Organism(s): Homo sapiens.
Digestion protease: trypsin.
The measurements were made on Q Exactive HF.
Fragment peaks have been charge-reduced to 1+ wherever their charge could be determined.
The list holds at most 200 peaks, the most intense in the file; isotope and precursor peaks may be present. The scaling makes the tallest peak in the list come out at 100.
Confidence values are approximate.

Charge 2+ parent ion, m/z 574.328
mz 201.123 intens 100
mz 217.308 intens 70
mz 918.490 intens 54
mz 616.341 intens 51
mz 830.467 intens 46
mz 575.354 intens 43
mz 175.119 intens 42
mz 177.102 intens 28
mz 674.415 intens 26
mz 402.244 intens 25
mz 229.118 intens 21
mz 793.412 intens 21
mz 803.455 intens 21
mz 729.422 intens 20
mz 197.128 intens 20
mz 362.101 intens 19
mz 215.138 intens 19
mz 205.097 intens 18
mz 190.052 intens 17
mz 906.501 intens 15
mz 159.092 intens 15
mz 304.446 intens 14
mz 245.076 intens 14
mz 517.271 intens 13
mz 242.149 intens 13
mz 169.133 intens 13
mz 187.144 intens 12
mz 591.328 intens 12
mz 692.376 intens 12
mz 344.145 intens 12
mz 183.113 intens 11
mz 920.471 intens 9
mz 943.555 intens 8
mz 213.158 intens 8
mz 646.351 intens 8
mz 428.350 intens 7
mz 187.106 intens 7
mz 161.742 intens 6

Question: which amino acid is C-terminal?
R (arginine).

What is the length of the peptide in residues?
10 residues long.

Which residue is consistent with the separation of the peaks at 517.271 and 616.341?
A gap of 99.070 fits valine (V), residue mass 99.068.

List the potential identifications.
GFITIVDVQR, 0.99

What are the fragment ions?
| m/z | ion |
|---|---|
| 175.119 | y1 |
| 177.102 | a2 |
| 205.097 | b2 |
| 402.244 | y3 |
| 517.271 | y4 |
| 616.341 | y5 |
| 729.422 | y6 |
| 830.467 | y7 |
| 943.555 | y8 |

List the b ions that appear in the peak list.
b2.